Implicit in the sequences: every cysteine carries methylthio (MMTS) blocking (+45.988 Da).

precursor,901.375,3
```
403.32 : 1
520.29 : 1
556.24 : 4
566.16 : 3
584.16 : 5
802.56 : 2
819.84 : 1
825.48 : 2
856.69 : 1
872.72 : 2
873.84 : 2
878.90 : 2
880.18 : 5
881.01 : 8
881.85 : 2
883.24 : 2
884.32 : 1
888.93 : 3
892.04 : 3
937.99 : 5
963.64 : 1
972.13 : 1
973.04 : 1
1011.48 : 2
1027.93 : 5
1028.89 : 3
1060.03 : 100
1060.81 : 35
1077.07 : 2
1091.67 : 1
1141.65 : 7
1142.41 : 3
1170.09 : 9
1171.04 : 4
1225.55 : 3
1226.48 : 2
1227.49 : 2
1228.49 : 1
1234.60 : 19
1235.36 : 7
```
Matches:
1. SM(+15.99)EGYPFNPCLTEAQYKEM(+15.99)EEK: good
Calculated monoisotopic mass: 2701.1056 Da
Bonds covered: 6 of 21
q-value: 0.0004
Peak assignments: 556.24 a5; 566.16 b5-H2O; 584.16 b5; 881.01 y14^2+; 937.99 y15^2+; 1060.03 y17^2+; 1141.65 y18^2+; 1170.09 y19^2+; 1225.55 y20-H2O^2+; 1234.60 y20^2+

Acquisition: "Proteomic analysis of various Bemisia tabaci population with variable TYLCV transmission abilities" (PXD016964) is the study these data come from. The sample was sourced from Bemisia tabaci. Conditions of this sample: material: whole adult insects; medium: cotton seedlings. The proteins had been digested by trypsin. The peptides were measured on LTQ Orbitrap Velos. Expect fragment mass errors of up to 0.5 m/z.